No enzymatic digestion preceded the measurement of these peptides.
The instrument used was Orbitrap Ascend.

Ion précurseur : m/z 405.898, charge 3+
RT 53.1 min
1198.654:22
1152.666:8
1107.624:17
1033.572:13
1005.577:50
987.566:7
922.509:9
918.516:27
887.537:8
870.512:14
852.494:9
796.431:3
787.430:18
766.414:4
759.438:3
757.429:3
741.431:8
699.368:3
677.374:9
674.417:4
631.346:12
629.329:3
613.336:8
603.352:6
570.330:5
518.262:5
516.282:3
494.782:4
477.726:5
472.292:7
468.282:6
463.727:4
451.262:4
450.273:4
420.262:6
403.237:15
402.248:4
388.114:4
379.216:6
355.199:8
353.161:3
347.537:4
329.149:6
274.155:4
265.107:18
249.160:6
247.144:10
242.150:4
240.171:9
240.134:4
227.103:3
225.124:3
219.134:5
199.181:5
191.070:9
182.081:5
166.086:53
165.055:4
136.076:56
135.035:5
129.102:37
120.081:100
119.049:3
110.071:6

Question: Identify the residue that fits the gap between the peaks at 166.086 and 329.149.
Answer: The two peaks differ by 163.063; this matches tyrosine (Y), residue mass 163.063.

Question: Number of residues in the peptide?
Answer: Peptide length = 9 residues.

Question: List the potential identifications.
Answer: KKYPEKLYF - very high

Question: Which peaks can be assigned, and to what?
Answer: 120.081 [imm(F)], 129.102 [b2^2], 136.076 [imm(Y)], 166.086 [y1], 227.103 [PE internal], 240.171 [b2-NH3], 329.149 [y2], 355.199 [PEK internal], 379.216 [b6-NH3^2], 402.248 [b3-H2O], 403.237 [b3-NH3], 420.262 [b3], 468.282 [PEKL internal], 518.262 [KYPE internal], 570.330 [y4], 629.329 [b5-NH3], 631.346 [PEKLY internal], 699.368 [y5], 757.429 [b6-NH3], 796.431 [y6], 870.512 [b7-NH3], 887.537 [b7], 1033.572 [b8-NH3]

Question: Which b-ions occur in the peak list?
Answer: b2, b3 and b7.

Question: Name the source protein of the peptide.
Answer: Mediator of RNA polymerase II transcription subunit 23 (MED23, Q9ULK4), residues 926 to 934.

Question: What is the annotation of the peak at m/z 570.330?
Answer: Ion: y4. m/z: 570.330. Corresponds to the last 4 residues (KLYF), charge 1+.